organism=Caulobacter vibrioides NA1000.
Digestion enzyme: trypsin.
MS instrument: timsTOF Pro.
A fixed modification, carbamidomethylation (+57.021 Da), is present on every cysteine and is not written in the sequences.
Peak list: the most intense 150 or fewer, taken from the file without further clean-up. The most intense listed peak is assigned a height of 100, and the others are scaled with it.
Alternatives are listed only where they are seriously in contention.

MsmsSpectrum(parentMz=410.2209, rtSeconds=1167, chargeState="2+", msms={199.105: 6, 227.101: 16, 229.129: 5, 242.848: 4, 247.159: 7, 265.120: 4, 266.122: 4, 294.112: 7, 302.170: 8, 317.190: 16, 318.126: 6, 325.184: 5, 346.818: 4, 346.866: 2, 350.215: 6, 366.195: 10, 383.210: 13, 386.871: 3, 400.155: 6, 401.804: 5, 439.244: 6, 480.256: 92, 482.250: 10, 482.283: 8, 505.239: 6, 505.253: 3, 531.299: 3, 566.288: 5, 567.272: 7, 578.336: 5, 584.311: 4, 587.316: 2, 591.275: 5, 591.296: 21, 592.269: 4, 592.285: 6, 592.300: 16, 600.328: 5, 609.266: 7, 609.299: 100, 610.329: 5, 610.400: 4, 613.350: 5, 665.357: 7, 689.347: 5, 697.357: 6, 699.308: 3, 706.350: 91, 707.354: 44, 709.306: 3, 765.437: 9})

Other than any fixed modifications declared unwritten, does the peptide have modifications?
No, none to report.

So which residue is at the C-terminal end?
Arginine, written R.

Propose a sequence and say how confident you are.
IPEYAAR, probability 0.99

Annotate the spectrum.
m/z 317.190: y3 +AAR
m/z 480.256: y4 +Y
m/z 609.299: y5 +E
m/z 706.350: y6 +P
m/z 229.129: y2-NH3
m/z 591.296: y5-H2O
m/z 592.269: y5-NH3
m/z 227.101: int. PE
m/z 592.300: y5-H2O iso1
m/z 707.354: y6 iso1

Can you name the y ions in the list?
y3, y4, y5 and y6.

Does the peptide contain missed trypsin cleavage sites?
Missed sites: 0.